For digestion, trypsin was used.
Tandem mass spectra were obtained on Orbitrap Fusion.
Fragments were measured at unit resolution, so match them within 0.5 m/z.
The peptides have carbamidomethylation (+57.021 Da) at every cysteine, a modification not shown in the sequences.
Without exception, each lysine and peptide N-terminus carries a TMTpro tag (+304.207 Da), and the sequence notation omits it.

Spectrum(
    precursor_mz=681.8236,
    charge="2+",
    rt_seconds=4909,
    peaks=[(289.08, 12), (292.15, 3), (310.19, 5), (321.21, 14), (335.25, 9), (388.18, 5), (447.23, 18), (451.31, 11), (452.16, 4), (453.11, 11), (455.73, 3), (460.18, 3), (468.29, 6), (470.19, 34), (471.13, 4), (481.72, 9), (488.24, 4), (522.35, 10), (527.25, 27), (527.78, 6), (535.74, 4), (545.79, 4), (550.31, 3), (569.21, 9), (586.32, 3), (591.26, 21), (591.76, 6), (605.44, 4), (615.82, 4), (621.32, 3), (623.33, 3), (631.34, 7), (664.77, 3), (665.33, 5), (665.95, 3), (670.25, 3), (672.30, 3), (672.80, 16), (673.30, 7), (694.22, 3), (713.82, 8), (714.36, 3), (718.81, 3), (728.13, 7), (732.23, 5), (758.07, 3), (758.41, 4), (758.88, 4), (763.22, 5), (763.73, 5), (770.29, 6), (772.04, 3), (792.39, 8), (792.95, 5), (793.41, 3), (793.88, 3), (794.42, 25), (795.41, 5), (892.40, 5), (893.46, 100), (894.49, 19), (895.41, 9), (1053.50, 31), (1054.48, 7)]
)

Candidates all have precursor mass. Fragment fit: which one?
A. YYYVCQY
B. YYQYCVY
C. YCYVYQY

A, i.e. YYYVCQY. The matched b and y ions number 10 for A, 4 for B and 4 for C.

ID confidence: 99%
Peak identities: y2-H2O+ 292.15; y2+ 310.19; y3-NH3+ 453.11; b1+ 468.29; y3+ 470.19; y3+ isotope 471.13; y4+ 569.21; b2+ 631.34; precursor-H2O++ 672.80; y5+ 732.23; b3+ 794.42; b3+ isotope 795.41; b4+ 893.46; b4+ isotope 894.49; b5+ 1053.50; b5+ isotope 1054.48